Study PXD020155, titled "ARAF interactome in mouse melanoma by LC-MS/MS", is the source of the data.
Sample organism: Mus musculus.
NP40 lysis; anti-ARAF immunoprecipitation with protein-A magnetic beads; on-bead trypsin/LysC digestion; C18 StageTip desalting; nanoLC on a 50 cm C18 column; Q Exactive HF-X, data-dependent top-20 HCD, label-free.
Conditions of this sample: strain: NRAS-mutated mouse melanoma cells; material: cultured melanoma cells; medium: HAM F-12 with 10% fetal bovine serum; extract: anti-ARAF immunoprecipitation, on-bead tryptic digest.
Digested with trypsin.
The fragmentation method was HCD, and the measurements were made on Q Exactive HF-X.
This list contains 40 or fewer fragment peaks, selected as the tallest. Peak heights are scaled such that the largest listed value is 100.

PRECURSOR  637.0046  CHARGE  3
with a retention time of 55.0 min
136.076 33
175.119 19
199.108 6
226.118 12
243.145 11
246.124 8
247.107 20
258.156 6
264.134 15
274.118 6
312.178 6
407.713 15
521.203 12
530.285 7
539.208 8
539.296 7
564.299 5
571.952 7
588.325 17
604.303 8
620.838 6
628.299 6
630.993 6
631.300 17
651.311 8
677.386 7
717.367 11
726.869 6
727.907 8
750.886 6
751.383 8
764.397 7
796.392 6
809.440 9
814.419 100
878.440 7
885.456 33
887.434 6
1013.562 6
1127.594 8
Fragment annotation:
m/z 175.119: y1
m/z 312.178: y2
m/z 588.325: y4
m/z 717.367: y5
m/z 814.419: y6
m/z 407.713: y6²⁺
m/z 885.456: y7
m/z 1127.594: y9
m/z 564.299: y9²⁺
m/z 620.838: y10²⁺
m/z 677.386: y11²⁺
m/z 727.907: y12²⁺
m/z 809.440: y13²⁺
m/z 274.118: b2-H2O
m/z 539.208: b4-NH3
m/z 651.311: b5-H2O
m/z 764.397: b6-H2O
m/z 878.440: b7-H2O
m/z 264.134: a2
m/z 630.993: parent-H2O³⁺
m/z 243.145: internal NK
m/z 136.076: imm Y
Likeliest peptide: QYYTLLNKAPEYLHR
P(correct): 99%
Other contenders: n/a
PTMs: none | Molecular formula: C89H133N23O24 | Error: +1.4 ppm | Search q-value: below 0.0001 | Order not shown by the fragments: Q1-Y2, N7-K8, Y12-L13